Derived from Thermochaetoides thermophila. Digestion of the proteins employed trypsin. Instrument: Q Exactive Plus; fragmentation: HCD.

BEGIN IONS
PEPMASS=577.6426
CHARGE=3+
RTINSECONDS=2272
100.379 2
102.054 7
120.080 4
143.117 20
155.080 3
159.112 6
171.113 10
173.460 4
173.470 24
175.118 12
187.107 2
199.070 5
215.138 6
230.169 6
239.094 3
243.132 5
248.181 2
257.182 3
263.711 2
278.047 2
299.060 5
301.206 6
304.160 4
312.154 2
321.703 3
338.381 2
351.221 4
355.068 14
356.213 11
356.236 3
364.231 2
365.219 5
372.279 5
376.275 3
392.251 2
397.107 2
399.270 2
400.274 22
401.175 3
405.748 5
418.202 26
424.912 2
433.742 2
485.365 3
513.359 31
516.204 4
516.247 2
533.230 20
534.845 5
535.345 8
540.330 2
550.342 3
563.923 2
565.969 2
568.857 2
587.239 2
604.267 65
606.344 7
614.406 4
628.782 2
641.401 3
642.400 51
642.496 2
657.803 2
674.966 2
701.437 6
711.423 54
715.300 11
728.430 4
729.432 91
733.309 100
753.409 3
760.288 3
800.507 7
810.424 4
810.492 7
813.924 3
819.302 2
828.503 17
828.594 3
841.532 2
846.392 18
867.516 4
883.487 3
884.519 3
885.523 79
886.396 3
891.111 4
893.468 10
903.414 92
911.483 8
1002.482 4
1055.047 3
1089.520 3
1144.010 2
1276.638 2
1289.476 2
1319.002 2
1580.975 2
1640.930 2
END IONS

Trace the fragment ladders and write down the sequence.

Neutral precursor mass: 1729.906 Da, from m/z 577.6426 at charge 3+.

Starting from water plus a proton (19.018), the y series reads from the C-terminus:
y1 175.118: +156.100 = R
y2 304.160: +129.042 = E
y3 418.202: +114.042 = N
y4 533.230: +115.028 = D
y5 604.267: +71.037 = A
y6 733.309: +129.042 = E
y7 846.392: +113.083 = L/I
y8 903.414: +57.022 = G
y9 1002.482: +99.068 = V
y10 1089.520: +87.038 = S
Subtract the last y ion from the whole peptide (MH+): 641.39 = unidentified residues

Stepping through the b ions from the N-terminus, beginning from a proton (1.007):
b1 301.206: +300.199 = A with the terminal +229.16
b2 400.274: +99.068 = V
b3 513.359: +113.085 = L/I
b4 642.400: +129.041 = E
b5 729.432: +87.032 = S
b6 828.503: +99.071 = V
b7 885.523: +57.020 = G

Assigned peptide (tmt)-AVLESVGIEADNER, theoretical mass 1729.905 Da. The masses do not tell L from I, so that choice is not read from the ladders.

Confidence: high
Assigned peaks:
733.309,y6
903.414,y8
729.432,b5
885.523,b7
604.267,y5
711.423,b5-H2O
642.400,b4
513.359,b3
418.202,y3
400.274,b2
533.230,y4
143.117,internal GI-CO
846.392,y7
828.503,b6
175.118,y1
715.300,y6-H2O
171.113,internal GI
810.492,b6-H2O
102.054,imm(E)
800.507,a6
230.169,cleaved tag
701.437,a5
301.206,b1
159.112,internal SV-CO
215.138,internal LE-CO
372.279,a2
243.132,internal LE
867.516,b7-H2O
516.204,y4-NH3
304.160,y2
614.406,a4
1002.482,y9
485.365,a3
401.175,y3-NH3
1089.520,y10
187.107,internal SV
587.239,y5-NH3